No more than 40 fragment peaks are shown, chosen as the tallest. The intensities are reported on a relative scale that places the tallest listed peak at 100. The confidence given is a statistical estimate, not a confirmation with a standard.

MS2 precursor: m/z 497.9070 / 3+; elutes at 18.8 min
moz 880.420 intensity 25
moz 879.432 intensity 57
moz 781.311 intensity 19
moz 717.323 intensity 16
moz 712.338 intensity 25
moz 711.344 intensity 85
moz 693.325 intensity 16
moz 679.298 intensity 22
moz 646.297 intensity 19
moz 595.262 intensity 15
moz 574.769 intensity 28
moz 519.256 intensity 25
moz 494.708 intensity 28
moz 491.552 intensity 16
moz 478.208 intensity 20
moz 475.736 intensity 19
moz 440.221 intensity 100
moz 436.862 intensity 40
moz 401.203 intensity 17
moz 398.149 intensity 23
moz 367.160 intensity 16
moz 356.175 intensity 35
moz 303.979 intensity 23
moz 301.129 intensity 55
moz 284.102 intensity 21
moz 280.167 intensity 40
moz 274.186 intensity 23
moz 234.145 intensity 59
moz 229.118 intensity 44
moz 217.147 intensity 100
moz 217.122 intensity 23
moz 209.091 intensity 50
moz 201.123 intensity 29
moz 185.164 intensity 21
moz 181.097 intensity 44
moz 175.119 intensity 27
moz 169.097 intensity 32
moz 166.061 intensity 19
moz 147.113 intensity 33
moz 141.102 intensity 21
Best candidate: EPVESAPAPHQDSK
Match confidence: 90%
Alternatives: -
PTMs: none; Protein: Death-inducer obliterator 1 (DIDO1, E1BCR2); Precursor neutral mass: 1490.699 Da; Order not fixed by the main ion series: E1-E4, P7-A8, P9-D12
Fragment ions:
internal AP-CO 141.102
y1 147.113
internal AP 169.097
internal VE-CO 201.123
b2-H2O 209.091
y2-NH3 217.122
internal VE 229.118
y2 234.145
y6++ 356.175
y8++ 440.221
y9++ 475.736
internal PHQD 478.208
y10++ 519.256
y11-H2O++ 574.769
internal PAPHQD 646.297
y6-H2O 693.325
y6 711.344
y8 879.432

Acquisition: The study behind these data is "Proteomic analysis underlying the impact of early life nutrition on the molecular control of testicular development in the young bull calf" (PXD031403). Sample source (organism): Bos taurus. Sample conditions: material: testes parenchyma. Proteins were proteolysed with trypsin. Which instrument and fragmentation? Q Exactive and HCD.